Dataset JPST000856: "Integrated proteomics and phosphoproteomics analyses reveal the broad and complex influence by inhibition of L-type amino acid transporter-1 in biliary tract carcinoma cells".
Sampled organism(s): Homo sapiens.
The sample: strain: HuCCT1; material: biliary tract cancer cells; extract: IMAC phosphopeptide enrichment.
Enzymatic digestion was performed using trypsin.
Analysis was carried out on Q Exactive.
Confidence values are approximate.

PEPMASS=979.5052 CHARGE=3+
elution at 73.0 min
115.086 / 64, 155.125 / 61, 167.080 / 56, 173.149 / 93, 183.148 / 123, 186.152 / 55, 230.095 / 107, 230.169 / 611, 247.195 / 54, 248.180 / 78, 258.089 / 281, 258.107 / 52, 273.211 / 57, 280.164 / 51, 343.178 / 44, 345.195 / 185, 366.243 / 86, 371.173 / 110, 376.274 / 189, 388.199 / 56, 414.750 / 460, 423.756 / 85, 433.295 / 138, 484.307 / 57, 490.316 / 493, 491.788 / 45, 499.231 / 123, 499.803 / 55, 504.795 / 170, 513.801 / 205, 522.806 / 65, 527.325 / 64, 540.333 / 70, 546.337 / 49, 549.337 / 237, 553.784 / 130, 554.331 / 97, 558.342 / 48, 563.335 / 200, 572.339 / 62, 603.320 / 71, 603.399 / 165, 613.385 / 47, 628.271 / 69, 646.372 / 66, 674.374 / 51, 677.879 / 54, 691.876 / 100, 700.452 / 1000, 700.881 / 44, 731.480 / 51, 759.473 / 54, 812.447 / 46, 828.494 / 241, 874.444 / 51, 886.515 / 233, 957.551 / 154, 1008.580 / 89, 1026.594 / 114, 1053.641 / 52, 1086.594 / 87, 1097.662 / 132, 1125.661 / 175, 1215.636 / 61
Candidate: [TMT6plex]-DGK[TMT6plex]S[Phospho]PTVPC[Carbamidomethyl]LQEEAGEPLGGK[TMT6plex], 90% or [TMT6plex]-DGK[TMT6plex]SPT[Phospho]VPC[Carbamidomethyl]LQEEAGEPLGGK[TMT6plex], 5%
Too few site-determining ions to place the modification firmly.
PTMs: a TMT 6/10/11-plex tag on the N-terminus, a TMT 6/10/11-plex tag on K3, phosphorylation on S4, carbamidomethylation on C9 and a TMT 6/10/11-plex tag on K21
Theoretical neutral mass: 2935.4971 Da
Mass error: -1.1 ppm
Share of listed intensity explained: 70%
Bond coverage: 11 of 20
Taxon: Homo sapiens
Observed mass: 2935.494 Da
Peak labels under the best match:
* 700.452 = y5
* 230.169 = intact tag
* 490.316 = y3
* 414.750 = b4-H3PO4^2+
* 258.089 = int. PC[Carbamidomethyl]
* 828.494 = b4-H3PO4
* 886.515 = y7
* 513.801 = b6-H3PO4^2+
* 563.335 = b7-H3PO4^2+
* 376.274 = y1
* 345.195 = b1
* 1125.661 = b7-H3PO4
* 603.399 = y4
* 957.551 = y8
* 433.295 = y2
* 553.784 = b6-H2O^2+
* 499.231 = int. PC[Carbamidomethyl]LQ
* 1026.594 = b6-H3PO4
* 371.173 = int. PC[Carbamidomethyl]L
* 230.095 = int. PC[Carbamidomethyl]-CO
* 691.876 = b9-H3PO4^2+
* 1086.594 = y9
* 603.320 = b7-H2O^2+
* 628.271 = int. PC[Carbamidomethyl]LQE
* 1215.636 = y10
* 759.473 = b3
* 258.107 = int. QE
* 731.480 = a3
* 812.447 = b11-H3PO4^2+